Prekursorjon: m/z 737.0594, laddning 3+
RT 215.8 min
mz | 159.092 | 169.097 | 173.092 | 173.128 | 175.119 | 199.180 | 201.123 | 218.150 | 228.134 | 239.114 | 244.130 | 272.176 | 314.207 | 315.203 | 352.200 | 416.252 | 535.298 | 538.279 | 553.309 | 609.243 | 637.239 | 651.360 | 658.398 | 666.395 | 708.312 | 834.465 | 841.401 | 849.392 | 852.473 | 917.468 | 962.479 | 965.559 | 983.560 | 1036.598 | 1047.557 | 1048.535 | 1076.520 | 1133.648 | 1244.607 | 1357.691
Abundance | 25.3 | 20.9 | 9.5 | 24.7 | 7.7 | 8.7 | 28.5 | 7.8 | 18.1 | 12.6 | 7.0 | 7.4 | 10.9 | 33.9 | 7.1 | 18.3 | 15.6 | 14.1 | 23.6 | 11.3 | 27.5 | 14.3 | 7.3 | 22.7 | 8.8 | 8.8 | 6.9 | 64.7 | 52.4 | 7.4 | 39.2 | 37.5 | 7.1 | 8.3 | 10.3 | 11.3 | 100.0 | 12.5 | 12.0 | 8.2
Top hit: [Gln->pyro-Glu]-QLC[Carbamidomethyl]DHVLLNPAIWIHTPAK (prob. 99%)
Elemental formula: C102H157N27O26S
Theoretical neutral mass: 2208.1514 Da
Protein match: Lipopolysaccharide-responsive and beige-like anchor protein (LRBA, P50851)
Protein positions: 567-585
Taxon: Homo sapiens
Precursor neutral mass: 2208.156 Da
Peak annotations:
  218.150 y2+
  315.203 y3+
  416.252 y4+
  553.309 y5+
  666.395 y6+
  852.473 y7+
  965.559 y8+
  1036.598 y9+
  1133.648 y10+
  637.239 b5+
  849.392 b7+
  962.479 b8+
  1076.520 b9+
  1244.607 b11+
  1357.691 b12+
  201.123 y2-NH3+
  535.298 y5-H2O+
  834.465 y7-H2O+
  609.243 a5+
  169.097 PA internal
  228.134 LN internal
  239.114 HT internal
  352.200 IHT internal
  538.279 WIHT internal
  159.092 immonium W

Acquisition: Sample species: Homo sapiens. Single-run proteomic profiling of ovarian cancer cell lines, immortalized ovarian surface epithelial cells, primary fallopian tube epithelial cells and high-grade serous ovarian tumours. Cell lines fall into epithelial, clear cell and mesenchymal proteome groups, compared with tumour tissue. Conditions of this sample: material: cell line; strain: OVSAHO. Digest: trypsin. Fragmented by HCD.